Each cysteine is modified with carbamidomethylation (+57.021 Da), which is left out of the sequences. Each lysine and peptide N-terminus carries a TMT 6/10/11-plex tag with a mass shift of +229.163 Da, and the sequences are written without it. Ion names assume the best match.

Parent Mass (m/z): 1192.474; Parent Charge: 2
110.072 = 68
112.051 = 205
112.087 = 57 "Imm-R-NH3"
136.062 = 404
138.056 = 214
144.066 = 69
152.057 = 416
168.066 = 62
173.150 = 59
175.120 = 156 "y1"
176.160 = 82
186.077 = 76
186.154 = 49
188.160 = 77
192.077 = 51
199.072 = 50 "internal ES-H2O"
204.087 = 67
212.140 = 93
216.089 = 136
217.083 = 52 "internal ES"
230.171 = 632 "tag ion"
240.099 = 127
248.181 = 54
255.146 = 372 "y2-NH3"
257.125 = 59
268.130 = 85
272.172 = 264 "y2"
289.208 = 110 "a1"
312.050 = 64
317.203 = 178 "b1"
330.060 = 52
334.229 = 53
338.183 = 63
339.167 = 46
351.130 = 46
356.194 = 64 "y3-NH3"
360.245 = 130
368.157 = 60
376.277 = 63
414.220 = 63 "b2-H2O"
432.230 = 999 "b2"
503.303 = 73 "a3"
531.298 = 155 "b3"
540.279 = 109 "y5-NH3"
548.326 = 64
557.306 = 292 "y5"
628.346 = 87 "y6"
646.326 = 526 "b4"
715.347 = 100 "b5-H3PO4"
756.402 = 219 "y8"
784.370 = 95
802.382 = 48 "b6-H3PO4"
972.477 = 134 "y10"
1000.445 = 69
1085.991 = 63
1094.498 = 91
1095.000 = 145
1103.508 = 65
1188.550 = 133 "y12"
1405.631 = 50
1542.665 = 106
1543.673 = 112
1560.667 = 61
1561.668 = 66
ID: SDVDS[Phospho]SS[Phospho]ESESEGAAPSTPR
ID confidence: toss-up, 55%
Alternative assignments: SDVDSS[Phospho]S[Phospho]ESESEGAAPSTPR - long shot, 30%; SDVDS[Phospho]S[Phospho]SESESEGAAPSTPR - long shot, 10%
Positional isomers that this scan does not fully resolve.
Source protein: Treacle protein (Tcof1, O08784)
Protein positions: 603-622

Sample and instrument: Source species: Mus musculus. Experimental condition: strain: C57BL/6J; material: pancreatic islets.